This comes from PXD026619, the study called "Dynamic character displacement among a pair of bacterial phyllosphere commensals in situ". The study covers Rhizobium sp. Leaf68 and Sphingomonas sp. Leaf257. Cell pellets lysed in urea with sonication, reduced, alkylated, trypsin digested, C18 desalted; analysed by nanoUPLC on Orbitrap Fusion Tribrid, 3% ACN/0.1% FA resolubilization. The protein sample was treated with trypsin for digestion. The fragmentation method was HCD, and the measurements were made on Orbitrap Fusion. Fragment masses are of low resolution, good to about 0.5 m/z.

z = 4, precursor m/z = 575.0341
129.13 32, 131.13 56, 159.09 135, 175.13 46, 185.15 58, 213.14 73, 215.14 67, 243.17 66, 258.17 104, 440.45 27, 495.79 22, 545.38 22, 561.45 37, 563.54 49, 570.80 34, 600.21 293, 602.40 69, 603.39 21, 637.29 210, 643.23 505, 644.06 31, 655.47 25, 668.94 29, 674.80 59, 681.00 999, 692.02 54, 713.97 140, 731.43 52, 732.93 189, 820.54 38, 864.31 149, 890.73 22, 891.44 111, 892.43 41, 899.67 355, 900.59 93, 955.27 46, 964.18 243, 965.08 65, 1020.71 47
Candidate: TGVLEASTRPC[Carbamidomethyl]PHC[Carbamidomethyl]EGTGLVR
Estimated confidence: very high
Elemental formula: C94H157N31O32S2 | Mass error: +0.9 ppm | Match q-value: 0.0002 | From protein: Ribonuclease E (rne, A0ABU5LQ99)
Fragment annotation: 175.13: y1 | 545.38: y5 | 602.40: y6 | 731.43: y7 | 891.44: y8 | 563.54: y10++ | 692.02: y12++ | 820.54: y14++ | 864.31: y15++ | 899.67: y16++ | 600.21: y16+++ | 964.18: y17++ | 1020.71: y18++ | 681.00: y18+++ | 713.97: y19+++ | 732.93: y20+++ | 159.09: b2 | 258.17: b3 | 131.13: a2 | 643.23: y11++ or y17+++ | 603.39: y6 isotope | 892.43: y8 isotope